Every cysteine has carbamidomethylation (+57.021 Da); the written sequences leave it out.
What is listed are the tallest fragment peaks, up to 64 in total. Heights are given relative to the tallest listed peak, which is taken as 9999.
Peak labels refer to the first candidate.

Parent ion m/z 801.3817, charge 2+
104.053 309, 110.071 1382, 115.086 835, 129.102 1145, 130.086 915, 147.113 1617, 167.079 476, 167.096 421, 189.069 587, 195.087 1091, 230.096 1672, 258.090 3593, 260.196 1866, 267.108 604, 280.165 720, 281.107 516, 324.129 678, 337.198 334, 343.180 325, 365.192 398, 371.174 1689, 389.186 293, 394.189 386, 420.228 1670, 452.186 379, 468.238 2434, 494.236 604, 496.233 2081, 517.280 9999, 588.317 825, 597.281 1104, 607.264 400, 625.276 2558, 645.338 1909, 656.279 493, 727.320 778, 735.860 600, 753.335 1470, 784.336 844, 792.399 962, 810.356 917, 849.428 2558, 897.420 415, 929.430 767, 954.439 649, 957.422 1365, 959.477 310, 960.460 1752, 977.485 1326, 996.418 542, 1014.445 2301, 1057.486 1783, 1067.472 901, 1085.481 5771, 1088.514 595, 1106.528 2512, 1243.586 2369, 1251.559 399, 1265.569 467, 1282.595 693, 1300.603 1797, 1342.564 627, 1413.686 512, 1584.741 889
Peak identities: M immonium = 104.05, H immonium = 110.07, y1-H2O = 129.10, y1-NH3 = 130.09, y1 = 147.11, b2 = 189.07, internal GH = 195.09, internal PC-CO = 230.10, internal PC = 258.09, y2 = 260.20, internal HE = 267.11, internal GHE = 324.13, internal GLGH = 365.19, internal PCL = 371.17, y3 = 420.23, internal GHEQ = 452.19, a5 = 468.24, b5 = 496.23, y4 = 517.28, y5 = 588.32, a6 = 597.28, b6-H2O = 607.26, b6 = 625.28, y6 = 645.34, y14^2+ = 735.86, b7 = 753.34, y7 = 792.40, b8 = 810.36, y8 = 849.43, a9 = 929.43, b9 = 957.42, y9-NH3 = 960.46, y9 = 977.49, b10 = 1014.45, a11 = 1057.49, b11-H2O = 1067.47, b11 = 1085.48, y10-H2O = 1088.51, y10 = 1106.53, y11 = 1243.59, y12-H2O = 1282.60, y12 = 1300.60, b13 = 1342.56, y13 = 1413.69
Top hit: MGLGHEQGFGAPCLK, confident
PTMs: only the fixed ones | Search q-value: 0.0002 | Order not fixed by the main ion series: none

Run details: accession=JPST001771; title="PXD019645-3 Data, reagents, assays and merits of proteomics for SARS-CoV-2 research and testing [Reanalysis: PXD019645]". Sample conditions: material: cells. The digesting enzyme was trypsin. Acquired on Orbitrap Fusion Lumos.